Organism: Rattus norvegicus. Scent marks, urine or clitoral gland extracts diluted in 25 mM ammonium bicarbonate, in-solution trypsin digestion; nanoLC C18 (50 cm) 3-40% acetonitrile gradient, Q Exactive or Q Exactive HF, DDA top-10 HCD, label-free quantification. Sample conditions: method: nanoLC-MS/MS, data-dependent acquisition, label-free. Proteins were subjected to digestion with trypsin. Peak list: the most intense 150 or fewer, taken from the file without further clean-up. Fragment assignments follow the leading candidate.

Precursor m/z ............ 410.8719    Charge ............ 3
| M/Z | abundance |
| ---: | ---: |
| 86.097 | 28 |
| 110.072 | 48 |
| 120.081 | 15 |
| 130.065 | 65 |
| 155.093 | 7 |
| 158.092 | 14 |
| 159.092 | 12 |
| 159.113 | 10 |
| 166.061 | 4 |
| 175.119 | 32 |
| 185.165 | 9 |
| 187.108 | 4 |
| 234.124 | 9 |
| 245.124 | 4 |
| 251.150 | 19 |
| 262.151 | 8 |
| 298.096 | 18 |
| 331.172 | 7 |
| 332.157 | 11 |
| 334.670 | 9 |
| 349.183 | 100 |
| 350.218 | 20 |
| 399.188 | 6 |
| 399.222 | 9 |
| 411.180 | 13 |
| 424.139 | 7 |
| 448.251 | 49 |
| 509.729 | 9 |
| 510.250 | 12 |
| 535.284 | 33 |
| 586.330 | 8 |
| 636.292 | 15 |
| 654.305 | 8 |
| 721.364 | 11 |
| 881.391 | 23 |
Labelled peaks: 175.119 [y1+] | 262.151 [y2+] | 349.183 [y3+] | 448.251 [y4+] | 535.284 [y5+] | 721.364 [y6+] | 881.391 [y7+] | 509.729 [y8++] | 350.218 [b3+] | 510.250 [b4+] | 158.092 [y1-NH3+] | 245.124 [y2-NH3+] | 331.172 [y3-H2O+] | 332.157 [y3-NH3+] | 185.165 [a2+] | 159.113 [int SV-CO] | 187.108 [int SV] | 251.150 [int LH] | 298.096 [int HC[Carbamidomethyl]] | 411.180 [int LHC[Carbamidomethyl]] | 86.097 [Imm-L/I] | 110.072 [Imm-H] | 159.092 [Imm-W]
What it could be:
#1 VLHC[Carbamidomethyl]WSVSSR (prob. 0.99)
Modifications: carbamidomethylation on C4; Error: -3.0 ppm; Bond coverage: 8 of 9; Organism: Rattus norvegicus